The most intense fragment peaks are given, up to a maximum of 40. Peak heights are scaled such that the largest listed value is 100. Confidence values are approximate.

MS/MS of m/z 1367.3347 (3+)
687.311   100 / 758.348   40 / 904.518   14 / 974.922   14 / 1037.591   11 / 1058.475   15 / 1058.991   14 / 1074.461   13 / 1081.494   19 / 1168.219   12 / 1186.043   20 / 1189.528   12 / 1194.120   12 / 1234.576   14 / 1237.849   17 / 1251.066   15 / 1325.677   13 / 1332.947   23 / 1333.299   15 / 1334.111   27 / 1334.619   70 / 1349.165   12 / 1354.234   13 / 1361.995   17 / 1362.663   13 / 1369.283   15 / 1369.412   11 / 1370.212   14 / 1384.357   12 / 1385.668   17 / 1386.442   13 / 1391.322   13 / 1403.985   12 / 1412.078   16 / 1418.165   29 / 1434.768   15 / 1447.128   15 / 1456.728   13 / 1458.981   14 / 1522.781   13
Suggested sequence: ITSVVQQHQEALVPAQPQLNVC[+57.0215]NWAVMNWAPPGC[+57.0215]EK
Conf.: 60%
Precursor neutral mass: 4098.982 Da
Fragment annotation:
687.311 y6
758.348 y7
1058.475 y9
1186.043 y20 2+
1189.528 y10
1334.111 y23 2+
1334.619 y23 2+ 13C
1362.663 b24-NH3 2+

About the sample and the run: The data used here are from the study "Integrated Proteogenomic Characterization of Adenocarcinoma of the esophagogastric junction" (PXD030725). Sample source (organism): Homo sapiens. Sample conditions: material: esophagogastric junction tissue. Digestion of the proteins employed trypsin. Acquired on autoflex.